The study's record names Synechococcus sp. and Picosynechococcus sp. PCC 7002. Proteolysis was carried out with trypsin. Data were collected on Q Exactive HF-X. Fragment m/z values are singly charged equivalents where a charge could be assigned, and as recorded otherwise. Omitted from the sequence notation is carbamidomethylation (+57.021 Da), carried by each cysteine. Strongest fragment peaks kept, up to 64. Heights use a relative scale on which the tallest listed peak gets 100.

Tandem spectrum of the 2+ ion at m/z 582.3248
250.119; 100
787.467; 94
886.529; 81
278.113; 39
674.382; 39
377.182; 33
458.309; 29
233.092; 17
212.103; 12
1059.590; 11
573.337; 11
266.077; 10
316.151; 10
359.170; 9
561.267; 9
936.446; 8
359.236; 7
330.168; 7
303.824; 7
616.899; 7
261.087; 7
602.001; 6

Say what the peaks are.
a_2 at 250.12 | b_2-NH3 at 261.09 | b_2 at 278.11 | int(TDV) at 316.15 | int(ITD) at 330.17 | b_3-H2O at 359.17 | y_3 at 359.24 | b_3 at 377.18 | y_4 at 458.31 | y_5 at 573.34 | y_6 at 674.38 | y_7 at 787.47 | y_8 at 886.53

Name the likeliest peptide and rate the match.
NYVITDVIAR (99%)

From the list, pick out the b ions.
b2 and b3.

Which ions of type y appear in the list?
y3, y4, y5, y6, y7 and y8.